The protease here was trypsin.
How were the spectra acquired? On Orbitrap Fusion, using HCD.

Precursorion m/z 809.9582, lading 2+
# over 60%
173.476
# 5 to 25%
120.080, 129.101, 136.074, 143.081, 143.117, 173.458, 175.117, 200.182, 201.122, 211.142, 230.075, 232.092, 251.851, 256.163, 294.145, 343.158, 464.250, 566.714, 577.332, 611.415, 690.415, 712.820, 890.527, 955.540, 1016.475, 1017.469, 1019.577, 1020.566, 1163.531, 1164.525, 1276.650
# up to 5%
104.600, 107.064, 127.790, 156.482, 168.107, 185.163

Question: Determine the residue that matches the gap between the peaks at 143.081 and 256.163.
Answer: gap=113.082; residue=leucine or isoleucine (L/I); residue mass=113.084

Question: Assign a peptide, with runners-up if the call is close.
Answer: {"AALSGSLETVILGLM(+15.99)K": "high"}

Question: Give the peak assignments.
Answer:
129.10	y1-H2O+
143.08	b2+
232.09	internal SGS
256.16	b3+
294.15	y2+
464.25	y4+
577.33	y5+
690.42	y6+
890.53	y8+
1019.58	y9+

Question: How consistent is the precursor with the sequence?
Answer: Calculation gives m/z 809.9578, hence an error of +0.4 ppm.

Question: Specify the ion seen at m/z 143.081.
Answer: That's b2+ at m/z 143.081, in other words the first 2 residues (AA), charge 1+.

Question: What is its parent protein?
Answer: Annexin (H4Q32_018301, A0ABQ8LD50), residues 87 to 102.